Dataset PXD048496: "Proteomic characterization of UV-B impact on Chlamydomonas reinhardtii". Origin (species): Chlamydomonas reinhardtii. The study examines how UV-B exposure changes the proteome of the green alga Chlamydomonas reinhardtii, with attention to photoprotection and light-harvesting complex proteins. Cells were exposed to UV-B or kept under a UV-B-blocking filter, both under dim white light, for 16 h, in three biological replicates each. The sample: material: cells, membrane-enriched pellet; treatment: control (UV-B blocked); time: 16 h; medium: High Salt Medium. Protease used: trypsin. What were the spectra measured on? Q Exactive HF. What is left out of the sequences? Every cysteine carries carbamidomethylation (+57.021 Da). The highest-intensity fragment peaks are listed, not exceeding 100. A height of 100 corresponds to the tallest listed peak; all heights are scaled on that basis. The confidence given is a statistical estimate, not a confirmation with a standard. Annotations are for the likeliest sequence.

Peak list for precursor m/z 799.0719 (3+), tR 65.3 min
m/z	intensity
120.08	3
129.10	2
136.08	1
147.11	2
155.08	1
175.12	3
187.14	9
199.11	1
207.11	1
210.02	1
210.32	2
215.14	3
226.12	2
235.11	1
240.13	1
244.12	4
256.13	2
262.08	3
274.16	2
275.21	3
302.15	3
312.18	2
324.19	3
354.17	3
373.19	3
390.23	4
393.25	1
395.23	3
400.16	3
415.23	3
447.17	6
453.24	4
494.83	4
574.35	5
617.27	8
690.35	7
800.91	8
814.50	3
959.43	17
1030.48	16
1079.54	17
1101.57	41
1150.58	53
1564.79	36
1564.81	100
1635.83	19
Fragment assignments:
  147.11 y(1) +K
  275.21 y(2) +K
  390.23 y(3) +D
  574.35 y(5) +AI
  1079.54 y(10)
  1150.58 y(11) +A
  1564.81 y(15)
  1635.83 y(16) +A
  215.14 b(2) +TI
  129.10 y(1)-H2O
  187.14 a(2)
  155.08 internal-PG
  226.12 internal-APG
  262.08 internal-TC
  302.15 internal-PGF
  373.19 internal-APGF
  415.23 internal-PGFI
  447.17 internal-TCNA
  120.08 F immonium
Putative IDs:
1. TITCNAVAPGFIASDMTAAIDKK: fairly confident, 90%
Chemical formula: C103H171N27O34S2 | Calculated mass: 2394.1923 Da | Share of listed intensity explained: 57% | Cleavages seen: 9 of 22 | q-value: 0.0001 | Source protein: 3-oxoacyl-[acyl-carrier-protein] reductase (CHLRE_03g172000v5, Q84X75) | Protein's organism: Chlamydomonas reinhardtii | Measured neutral mass: 2394.194 Da | Residues whose order the peaks leave open: T1-I2, T3-V7, P9-I12, S14-A18, A19-I20